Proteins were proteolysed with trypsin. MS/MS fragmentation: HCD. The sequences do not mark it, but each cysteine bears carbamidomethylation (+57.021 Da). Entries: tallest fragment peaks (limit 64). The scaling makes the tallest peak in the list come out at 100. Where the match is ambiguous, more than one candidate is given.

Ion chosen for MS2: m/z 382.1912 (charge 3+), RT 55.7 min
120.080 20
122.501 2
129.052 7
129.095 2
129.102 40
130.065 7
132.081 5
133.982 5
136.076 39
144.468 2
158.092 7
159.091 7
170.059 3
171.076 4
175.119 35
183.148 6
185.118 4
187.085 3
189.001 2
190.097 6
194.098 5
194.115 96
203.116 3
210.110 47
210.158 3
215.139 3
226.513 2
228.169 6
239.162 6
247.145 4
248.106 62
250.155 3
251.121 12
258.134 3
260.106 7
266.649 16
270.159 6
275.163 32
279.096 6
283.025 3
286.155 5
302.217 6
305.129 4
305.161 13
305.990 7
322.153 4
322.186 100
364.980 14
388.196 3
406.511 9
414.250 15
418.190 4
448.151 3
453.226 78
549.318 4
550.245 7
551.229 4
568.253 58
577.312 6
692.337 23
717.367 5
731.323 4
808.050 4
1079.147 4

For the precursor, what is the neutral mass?
Take the m/z, subtract 1.00728, multiply what remains by 3, and you get 1143.552 Da.

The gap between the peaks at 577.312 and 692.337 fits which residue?
Gap 115.025: aspartate (D), residue mass 115.027.

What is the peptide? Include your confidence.
KVWYDMFR
Estimated confidence: 99%
Alternative assignments: none close

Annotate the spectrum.
120.080 imm(F)
136.076 imm(Y)
158.092 y_1-NH3
159.091 imm(W)
175.119 y_1
210.158 b_2-H2O
228.169 b_2
279.096 int. YD
286.155 int. VW
305.161 y_2-NH3
322.186 y_2
414.250 b_3
453.226 y_3
549.318 a_4
550.245 y_4-H2O
551.229 y_4-NH3
568.253 y_4
577.312 b_4
692.337 b_5
731.323 y_5

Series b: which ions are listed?
b2, b3, b4 and b5.

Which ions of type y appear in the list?
y1, y2, y3, y4 and y5.

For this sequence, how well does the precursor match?
The calculated m/z is 382.1918, so the error is -1.5 ppm.

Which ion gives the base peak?
The annotation at m/z 322.186 is y_2, which stands for the last 2 residues (FR), charge 1+.